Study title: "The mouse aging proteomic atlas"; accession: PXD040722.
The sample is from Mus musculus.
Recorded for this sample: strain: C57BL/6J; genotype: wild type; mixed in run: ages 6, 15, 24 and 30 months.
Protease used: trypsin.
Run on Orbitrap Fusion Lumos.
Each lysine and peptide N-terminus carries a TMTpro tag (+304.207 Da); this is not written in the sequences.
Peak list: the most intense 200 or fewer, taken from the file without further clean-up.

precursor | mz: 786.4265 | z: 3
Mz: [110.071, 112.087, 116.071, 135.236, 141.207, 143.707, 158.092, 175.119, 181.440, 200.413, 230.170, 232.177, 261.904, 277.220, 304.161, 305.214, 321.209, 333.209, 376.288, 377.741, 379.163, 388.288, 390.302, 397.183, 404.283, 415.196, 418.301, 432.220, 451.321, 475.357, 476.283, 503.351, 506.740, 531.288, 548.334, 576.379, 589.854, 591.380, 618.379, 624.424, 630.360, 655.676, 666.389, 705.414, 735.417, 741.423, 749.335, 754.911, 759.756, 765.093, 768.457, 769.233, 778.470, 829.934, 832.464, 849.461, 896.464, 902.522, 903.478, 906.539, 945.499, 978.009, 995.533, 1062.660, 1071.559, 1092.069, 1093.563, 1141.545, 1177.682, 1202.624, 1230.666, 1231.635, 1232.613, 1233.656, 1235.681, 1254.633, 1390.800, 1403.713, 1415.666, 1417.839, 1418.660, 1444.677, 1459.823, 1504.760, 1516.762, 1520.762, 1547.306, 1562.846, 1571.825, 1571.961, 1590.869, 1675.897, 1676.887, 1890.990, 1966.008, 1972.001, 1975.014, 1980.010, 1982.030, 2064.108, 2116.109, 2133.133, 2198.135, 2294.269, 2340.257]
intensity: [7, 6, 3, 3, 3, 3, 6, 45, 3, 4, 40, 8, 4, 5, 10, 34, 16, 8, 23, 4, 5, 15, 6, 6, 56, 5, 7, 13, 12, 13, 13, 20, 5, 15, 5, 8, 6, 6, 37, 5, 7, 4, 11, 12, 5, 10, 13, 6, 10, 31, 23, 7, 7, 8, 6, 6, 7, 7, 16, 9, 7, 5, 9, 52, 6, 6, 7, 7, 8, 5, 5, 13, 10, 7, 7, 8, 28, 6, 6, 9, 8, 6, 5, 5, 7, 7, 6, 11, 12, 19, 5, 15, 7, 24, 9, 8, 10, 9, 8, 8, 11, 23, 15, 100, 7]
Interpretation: VVDSM[Oxidation]DNVDKVVQER
Probability: 99%
Mods: oxidation on M5
Formula: C87[13C]14H171N23[15N]4O34S
Calculated monoisotopic mass: 2356.2554 Da
Precursor mass error: +1.0 ppm
Intensity explained: 36%
Protein: Large ribosomal subunit protein uL29m (Mrpl47, Q8K2Y7)
Precursor neutral mass: 2356.258 Da
Explained peaks:
175.119,y1
304.161,y2
432.220,y3
531.288,y4
630.360,y5
1062.660,y6
1177.682,y7
1390.800,y9
404.283,b1
503.351,b2
618.379,b3
705.414,b4
158.092,y1-NH3
415.196,y3-NH3
1675.897,y12-CH4SO
903.478,b6-CH4SO
376.288,a1
475.357,a2
765.093,precursor-CH4SO 3+
112.087,imm. R-NH3
305.214,cleaved tag
1676.887,y12-CH4SO M+1